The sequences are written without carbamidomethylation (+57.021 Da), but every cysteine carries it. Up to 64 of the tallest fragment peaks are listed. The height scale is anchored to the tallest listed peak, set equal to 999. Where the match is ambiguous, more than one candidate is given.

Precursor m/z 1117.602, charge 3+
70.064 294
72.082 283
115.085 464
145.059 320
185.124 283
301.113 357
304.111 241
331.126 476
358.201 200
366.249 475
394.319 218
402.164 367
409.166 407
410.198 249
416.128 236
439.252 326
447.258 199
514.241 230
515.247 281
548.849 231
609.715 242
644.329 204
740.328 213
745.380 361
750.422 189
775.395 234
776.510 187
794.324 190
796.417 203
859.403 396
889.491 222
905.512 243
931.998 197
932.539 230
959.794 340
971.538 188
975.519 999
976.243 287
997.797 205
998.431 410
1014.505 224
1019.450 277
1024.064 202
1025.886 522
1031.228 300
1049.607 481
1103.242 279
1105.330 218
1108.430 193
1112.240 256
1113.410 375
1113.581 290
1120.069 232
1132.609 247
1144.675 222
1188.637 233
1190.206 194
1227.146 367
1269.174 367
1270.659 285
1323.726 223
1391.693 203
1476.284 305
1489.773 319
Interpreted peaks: 975.52 -> y9, 1391.69 -> y13, 1269.17 -> y23(2+), 145.06 -> b2 +SG, 331.13 -> b4 +DA, 402.16 -> b5 +A, 515.25 -> b6 +I, 1323.73 -> b13, 932.00 -> b18(2+), 1024.06 -> b20(2+) +PS, 1188.64 -> b23(2+) +SEI, 644.33 -> y12-NH3(2+), 796.42 -> b9-H2O, 971.54 -> b19-H2O(2+), 304.11 -> int(SSE), 70.06 -> immonium P, 72.08 -> immonium V
Candidate: SGDAAIVTVRPQKPLSIEPSSEIPELGSFAVR
Estimated probability: 0.90
Mods: none
Elemental formula: C148H244N40O48
Explained intensity: 28%
Residues the ladder does not order: S1-G2, D3-A4, V7-V9, R10-K13, P14-E18, S21-I23, P24-R32

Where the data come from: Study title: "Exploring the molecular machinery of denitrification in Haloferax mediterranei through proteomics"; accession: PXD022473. This one is from Haloferax mediterranei ATCC 33500. The sample: strain: R-4 (ATCC 33500); material: membrane fraction (detergent micelles); genotype: wild type; treatment: anaerobic with 50 mM nitrate (denitrifying); time: 6 days anaerobic incubation; medium: 20% salt water with 0.5% yeast extract; extract: Triton X-100 solubilised membrane proteins; method: reversed-phase peptide LC, positive ESI QTOF, Auto MS/MS. Digestion was done with trypsin. Fragmentation by CID.